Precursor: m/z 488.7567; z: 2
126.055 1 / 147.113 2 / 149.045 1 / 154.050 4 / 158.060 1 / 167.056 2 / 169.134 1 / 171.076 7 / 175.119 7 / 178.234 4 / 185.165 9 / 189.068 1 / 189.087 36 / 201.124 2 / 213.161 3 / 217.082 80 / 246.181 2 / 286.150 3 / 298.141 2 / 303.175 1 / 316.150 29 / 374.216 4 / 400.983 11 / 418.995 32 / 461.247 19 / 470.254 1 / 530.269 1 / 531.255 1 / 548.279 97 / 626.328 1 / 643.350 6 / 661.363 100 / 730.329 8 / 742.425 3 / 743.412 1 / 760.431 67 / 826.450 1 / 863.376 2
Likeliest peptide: SEVLSSAQR
Match probability: 0.99
Alternative assignments: n/a
Mods: none | Calculated mass: 975.4985 Da | Backbone bonds with an ion: 7 of 8 | From protein: DNA repair protein complementing XP-A cells homolog (LOC113500976, A0A7E5WAQ7) | Position in protein: 23-31 | Observed mass: 975.499 Da | Order not shown by the fragments: S1-E2
Fragment matches:
ion	m/z
y6	661.363
y5	548.279
b2	217.082
y7	760.431
a2	189.087
b3	316.150
y4	461.247
internal VL-CO	185.165
y1	175.119
y6-H2O	643.350
y3	374.216
y2-NH3	286.150
internal VL	213.161
y7-H2O	742.425
b3-H2O	298.141
internal LS	201.124
y5-H2O	530.269
y2	303.175
y7-NH3	743.412
y5-NH3	531.255

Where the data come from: Species listed for the study: Spodoptera frugiperda and Trichoplusia ni. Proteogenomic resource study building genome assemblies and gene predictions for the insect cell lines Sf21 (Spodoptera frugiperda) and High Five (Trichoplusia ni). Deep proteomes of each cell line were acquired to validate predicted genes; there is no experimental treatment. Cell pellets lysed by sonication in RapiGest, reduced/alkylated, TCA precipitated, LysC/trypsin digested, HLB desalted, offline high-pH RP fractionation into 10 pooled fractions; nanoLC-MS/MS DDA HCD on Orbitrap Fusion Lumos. Sample details: strain: High Five; material: cells; extract: tryptic peptides, high pH reversed-phase prefractionated; method: MaxQuant Andromeda peak list, HCD FTMS. The protein sample was treated with trypsin for digestion. Fragments with a clear isotope pattern were recalculated as singly charged ions.